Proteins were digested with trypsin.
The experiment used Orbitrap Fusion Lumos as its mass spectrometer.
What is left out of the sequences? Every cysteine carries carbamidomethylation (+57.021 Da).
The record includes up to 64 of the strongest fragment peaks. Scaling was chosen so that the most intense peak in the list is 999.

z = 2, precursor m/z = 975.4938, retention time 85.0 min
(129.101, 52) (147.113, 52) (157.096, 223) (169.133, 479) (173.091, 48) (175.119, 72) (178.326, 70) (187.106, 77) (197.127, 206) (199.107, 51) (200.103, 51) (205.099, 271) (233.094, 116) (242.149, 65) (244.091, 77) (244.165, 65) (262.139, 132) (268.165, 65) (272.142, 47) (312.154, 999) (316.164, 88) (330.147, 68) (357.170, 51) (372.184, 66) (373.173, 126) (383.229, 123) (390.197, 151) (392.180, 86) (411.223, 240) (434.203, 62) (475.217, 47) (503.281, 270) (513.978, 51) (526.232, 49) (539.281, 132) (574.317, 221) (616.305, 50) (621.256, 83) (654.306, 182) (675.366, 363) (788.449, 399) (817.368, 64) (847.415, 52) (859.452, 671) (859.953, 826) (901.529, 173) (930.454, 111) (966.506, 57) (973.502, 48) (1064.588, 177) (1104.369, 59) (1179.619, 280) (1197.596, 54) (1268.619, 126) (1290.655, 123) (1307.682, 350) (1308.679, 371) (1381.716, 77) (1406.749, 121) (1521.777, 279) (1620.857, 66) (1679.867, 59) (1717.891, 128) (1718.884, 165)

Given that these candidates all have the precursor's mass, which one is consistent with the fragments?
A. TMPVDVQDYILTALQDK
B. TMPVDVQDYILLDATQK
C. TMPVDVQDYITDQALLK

A
Count of matched b and y ions: 18 for A, 14 for B and 13 for C.

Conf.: 0.99
Peaks accounted for:
312.15 → internal PVD
859.95 → y15(2+) iso1
859.45 → y15(2+)
169.13 → internal PV-28
788.45 → y7
1308.68 → y11 iso1
675.37 → y6
1307.68 → y11
1179.62 → y10
1521.78 → y13
205.10 → a2
503.28 → y4
411.22 → internal PVDV
574.32 → y5
197.13 → internal PV
654.31 → internal PVDVQD
1064.59 → y9
901.53 → y8
1718.88 → y15 iso1
390.20 → y3
262.14 → y2
539.28 → internal PVDVQ
1717.89 → y15
373.17 → y3-17
1290.66 → y11-17
1406.75 → y12
233.09 → b2
392.18 → internal DYI
244.09 → internal QD
330.15 → b3
1620.86 → y14
372.18 → y3-18
242.15 → internal LQ
129.10 → y1-18
147.11 → y1
526.23 → b5-18
173.09 → internal TA